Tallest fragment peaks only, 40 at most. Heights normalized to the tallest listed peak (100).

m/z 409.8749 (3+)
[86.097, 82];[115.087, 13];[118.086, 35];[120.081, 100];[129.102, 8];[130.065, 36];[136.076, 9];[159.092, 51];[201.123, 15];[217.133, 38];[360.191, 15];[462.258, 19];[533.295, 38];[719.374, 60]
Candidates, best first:
1. ARPHAWPFM(ox)V | 0.80
2. ARPHAWP(ox)FMV | 0.05
Species: Homo sapiens
Peak annotations, taking the likeliest candidate: y1 at 118.09, imm F at 120.08, imm W at 159.09, y2-CH4SO at 201.12, b6(2+) at 360.19, b4 at 462.26, b5 at 533.30, b6 at 719.37

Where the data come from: Species sampled: Homo sapiens. The peptides result from digestion with trypsin. Spectrometer: Q Exactive.